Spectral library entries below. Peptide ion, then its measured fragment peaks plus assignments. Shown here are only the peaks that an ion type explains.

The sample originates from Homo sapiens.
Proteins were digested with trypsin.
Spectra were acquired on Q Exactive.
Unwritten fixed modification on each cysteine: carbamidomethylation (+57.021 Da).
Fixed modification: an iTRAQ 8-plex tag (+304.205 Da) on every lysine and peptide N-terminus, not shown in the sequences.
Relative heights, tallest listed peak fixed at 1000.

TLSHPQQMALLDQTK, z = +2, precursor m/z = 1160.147
* (715.4371,1000) a4
* (451.3153,948) y1
* (606.3730,900) b3
* (588.3629,865) b3-H2O
* (743.4335,852) b4
* (406.2573,842) b1
* (519.3408,712) b2
* (725.4219,657) b4-H2O
* (649.8437,499) b9++
* (110.0717,489) immonium H
* (501.3295,424) b2-H2O
* (680.4207,413) y3
* (663.3964,376) y3-NH3
* (305.2098,337) cleaved tag
* (354.1770,331) PQQ internal
* (552.3634,326) y2
* (614.3246,311) b8++
* (548.8057,301) b7++
* (1576.8588,290) y11
* (226.1184,274) PQ internal
* (795.4476,258) y4
* (908.5286,223) y5
* (578.3781,222) a3
* (491.3462,210) a2
* (1227.6477,190) b8
* (662.4062,167) y3-H2O
* (1639.8643,156) b12
* (968.5334,150) b6
* (1411.7423,142) b10
* (1096.5983,138) b7
* (1092.6442,129) y7
* (1021.6089,128) y6
Estimated probability: 99%

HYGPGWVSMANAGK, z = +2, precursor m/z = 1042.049
* (442.2676,1000) b1
* (414.2724,599) a1
* (110.0716,373) immonium H
* (605.3320,319) b2
* (577.3359,289) a2
* (451.3145,256) y1
* (662.3538,207) b3
* (508.3362,200) y2
* (579.3789,158) y3
* (982.5253,128) y7
* (974.5120,110) a6
* (1002.4946,107) b6
* (594.8063,88) b8++
* (693.4163,87) y4
* (585.7982,74) b8-H2O++
* (764.4547,70) y5
* (159.0918,63) immonium W
* (1081.5936,46) y8
* (551.2827,45) b7++
* (1170.6041,42) b8-H2O
* (816.4251,40) b5
Estimated probability: 99%

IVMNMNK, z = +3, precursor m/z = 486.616
* (418.2939,1000) b1
* (451.3154,609) y1
* (517.3623,536) b2
* (104.0533,414) immonium M
* (305.2095,404) cleaved tag
* (565.3580,162) y2
* (762.4471,141) b4
* (390.2995,131) a1
* (648.4025,123) b3
* (489.3676,52) a2
Estimated probability: 99%

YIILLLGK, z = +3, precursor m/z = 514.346
* (508.3370,1000) y2
* (694.4410,990) b3
* (581.3569,969) b2
* (468.2732,659) b1
* (807.5260,457) b4
* (451.3148,429) y1
* (621.4210,244) y3
* (305.2097,237) cleaved tag
* (553.3619,91) a2
* (440.2796,89) a1
* (920.6071,58) b5
* (136.0760,52) immonium Y
Estimated probability: 99%